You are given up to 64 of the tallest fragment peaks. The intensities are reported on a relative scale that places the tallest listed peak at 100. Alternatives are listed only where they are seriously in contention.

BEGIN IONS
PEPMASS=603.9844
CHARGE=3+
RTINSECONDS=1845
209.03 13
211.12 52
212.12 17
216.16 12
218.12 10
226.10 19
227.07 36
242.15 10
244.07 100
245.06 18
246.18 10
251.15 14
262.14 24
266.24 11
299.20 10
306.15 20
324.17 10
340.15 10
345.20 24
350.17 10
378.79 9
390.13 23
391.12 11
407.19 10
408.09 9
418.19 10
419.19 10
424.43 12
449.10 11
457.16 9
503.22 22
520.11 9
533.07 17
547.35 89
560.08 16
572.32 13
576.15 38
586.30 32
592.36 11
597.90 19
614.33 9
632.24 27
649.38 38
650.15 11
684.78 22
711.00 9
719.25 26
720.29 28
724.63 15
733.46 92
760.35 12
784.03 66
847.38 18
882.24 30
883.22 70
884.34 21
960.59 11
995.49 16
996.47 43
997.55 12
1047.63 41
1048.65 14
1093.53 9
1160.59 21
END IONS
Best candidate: DQTPAHLSLSQELKDK (almost certain)
Calculated monoisotopic mass: 1808.9268 Da
Mass error: +2.5 ppm
Cleavages seen: 12 of 15
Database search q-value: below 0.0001
From protein: Iron-sulfur cluster assembly protein SufD (sufD, O32165)
Protein's organism: Bacillus subtilis
Order not fixed by the main ion series: D1-Q2, Q11-E12, D15-K16
What each peak is: 216.16 = a(2); 226.10 = b(2)-H2O; 227.07 = b(2)-NH3; 244.07 = b(2); 262.14 = y(2); 345.20 = b(3); 350.17 = y(9)(3+); 390.13 = y(3); 424.43 = y(7)(2+); 457.16 = y(12)(3+); 503.22 = y(4); 614.33 = y(5)-H2O; 632.24 = y(5) or b(6)-H2O; 649.38 = y(11)(2+); 684.78 = y(12)(2+); 711.00 = b(13)(2+); 733.46 = y(13)(2+); 760.35 = y(6); 784.03 = y(14)(2+); 847.38 = y(7); 960.59 = y(8); 1047.63 = y(9); 1048.65 = y(9) 13C; 1160.59 = y(10)

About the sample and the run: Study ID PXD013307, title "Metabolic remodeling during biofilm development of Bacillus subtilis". Species: Bacillus subtilis subsp. subtilis NCIB 3610 = ATCC 6051 = DSM 10. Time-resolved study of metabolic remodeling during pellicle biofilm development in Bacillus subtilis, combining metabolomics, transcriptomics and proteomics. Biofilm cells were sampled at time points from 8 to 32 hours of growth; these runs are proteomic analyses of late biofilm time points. Conditions of this sample: strain: NCIB 3610; material: pellicle biofilm cells; time: 32 h. The proteins were cleaved with trypsin. Fragmentation technique: HCD. Fragment m/z values are accurate only to about 0.5.